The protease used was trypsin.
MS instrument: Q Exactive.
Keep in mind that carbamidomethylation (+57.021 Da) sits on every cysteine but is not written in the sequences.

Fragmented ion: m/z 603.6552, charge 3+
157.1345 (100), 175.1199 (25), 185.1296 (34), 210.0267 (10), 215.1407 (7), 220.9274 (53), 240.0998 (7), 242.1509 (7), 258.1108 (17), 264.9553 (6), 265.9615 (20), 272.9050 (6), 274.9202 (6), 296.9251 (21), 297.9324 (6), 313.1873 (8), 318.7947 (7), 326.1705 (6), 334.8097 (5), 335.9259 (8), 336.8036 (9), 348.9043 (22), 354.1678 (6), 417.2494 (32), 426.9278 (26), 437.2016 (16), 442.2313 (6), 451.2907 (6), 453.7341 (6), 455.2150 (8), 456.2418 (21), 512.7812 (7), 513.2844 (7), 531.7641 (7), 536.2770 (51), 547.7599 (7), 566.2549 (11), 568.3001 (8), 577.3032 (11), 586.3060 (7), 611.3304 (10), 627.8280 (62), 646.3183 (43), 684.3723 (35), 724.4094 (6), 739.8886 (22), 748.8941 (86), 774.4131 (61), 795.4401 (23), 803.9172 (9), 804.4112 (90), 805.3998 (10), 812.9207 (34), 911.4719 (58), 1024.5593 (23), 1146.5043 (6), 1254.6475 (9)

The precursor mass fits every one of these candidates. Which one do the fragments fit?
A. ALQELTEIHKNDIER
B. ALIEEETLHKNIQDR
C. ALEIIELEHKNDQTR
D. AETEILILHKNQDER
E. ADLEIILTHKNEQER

A: ALQELTEIHKNDIER.

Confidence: confident
Peak assignments: a2 at 157.1345, y1 at 175.1199, b2 at 185.1296, int(LT) at 215.1407, int(QE-H2O) at 240.0998, int(LQ) at 242.1509, int(QE) at 258.1108, b3 at 313.1873, y3 at 417.2494, b4 at 442.2313, y7 2+ at 456.2418, y8 2+ at 512.7812, y8 2+ iso1 at 513.2844, y9-H2O 2+ at 568.3001, y9 2+ at 577.3032, y10 2+ at 627.8280, y5 at 646.3183, y11 2+ at 684.3723, y12-H2O 2+ at 739.8886, y12 2+ at 748.8941, y6 at 774.4131, y13-H2O 2+ at 803.9172, y13-NH3 2+ at 804.4112, y13 2+ at 812.9207, y7 at 911.4719, y8 at 1024.5593, y10 at 1254.6475